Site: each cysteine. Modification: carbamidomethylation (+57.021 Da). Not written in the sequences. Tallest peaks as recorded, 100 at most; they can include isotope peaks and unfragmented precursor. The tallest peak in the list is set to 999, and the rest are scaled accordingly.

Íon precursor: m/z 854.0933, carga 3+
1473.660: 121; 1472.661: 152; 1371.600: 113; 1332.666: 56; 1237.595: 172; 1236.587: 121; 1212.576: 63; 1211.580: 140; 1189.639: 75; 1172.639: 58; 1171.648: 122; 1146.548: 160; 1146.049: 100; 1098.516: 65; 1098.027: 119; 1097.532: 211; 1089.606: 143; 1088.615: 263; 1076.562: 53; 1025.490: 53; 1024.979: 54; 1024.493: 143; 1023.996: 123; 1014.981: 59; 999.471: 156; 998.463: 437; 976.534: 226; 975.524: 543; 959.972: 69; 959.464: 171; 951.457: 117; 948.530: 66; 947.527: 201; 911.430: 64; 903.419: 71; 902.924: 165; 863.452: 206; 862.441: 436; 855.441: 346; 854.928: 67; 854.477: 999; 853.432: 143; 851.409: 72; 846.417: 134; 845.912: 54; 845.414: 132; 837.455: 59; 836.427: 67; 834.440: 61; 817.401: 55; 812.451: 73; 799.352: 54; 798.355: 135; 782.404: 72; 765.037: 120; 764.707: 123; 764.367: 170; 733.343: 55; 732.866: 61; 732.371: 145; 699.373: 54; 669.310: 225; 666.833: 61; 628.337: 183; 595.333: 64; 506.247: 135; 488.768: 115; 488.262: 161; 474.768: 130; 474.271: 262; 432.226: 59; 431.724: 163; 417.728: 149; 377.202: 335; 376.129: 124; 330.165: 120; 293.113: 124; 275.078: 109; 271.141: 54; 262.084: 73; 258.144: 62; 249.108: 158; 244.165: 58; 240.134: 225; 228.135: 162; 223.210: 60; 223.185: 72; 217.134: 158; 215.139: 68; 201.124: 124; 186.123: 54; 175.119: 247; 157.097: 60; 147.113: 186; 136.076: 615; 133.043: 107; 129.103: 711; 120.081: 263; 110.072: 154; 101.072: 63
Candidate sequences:
- KRVEDAYILTCNVSLEYEKTE: 99%
Molecular formula: C111H178N28O39S
Source protein: T-complex protein 1 subunit zeta (CCT6A, P40227)
Species: Homo sapiens
Observed mass: 2559.258 Da
Residues whose order the peaks leave open: K1-D5, T20-E21
Interpreted peaks:
133.043: immonium C(cam)
136.076: immonium Y
201.124: internal SL
215.139: internal LT
240.134: internal EK-H2O
249.108: y2
258.144: internal EK
262.084: internal TC
275.078: internal CN
293.113: internal EY
330.165: internal SLE
376.129: internal TCN
377.202: y3
431.724: b7++
432.226: b7++ iso1
488.262: b8++
488.768: b8++ iso1
506.247: y4
595.333: b10++
628.337: b5
666.833: b11-NH3++
669.310: y5
699.373: b6
732.371: b12++
732.866: b12++ iso1
798.355: y6
799.352: y6 iso1
834.440: a7
845.414: b7-NH3
846.417: b7-NH3 iso1
862.441: b7
863.452: b7 iso1
911.430: y7
947.527: a8
948.530: a8 iso1
975.524: b8
976.534: b8 iso1
998.463: y8
999.471: y8 iso1
1088.615: b9
1097.532: y9
1171.648: b10-H2O
1189.639: b10
1211.580: y10
1212.576: y10 iso1
1332.666: b11-NH3
1371.600: y11
1472.661: y12
1473.660: y12 iso1

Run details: Biological source: Homo sapiens. Recorded for this sample: material: liver tissue; method: LC-MS/MS, Q Exactive HF. Dissociation method: HCD.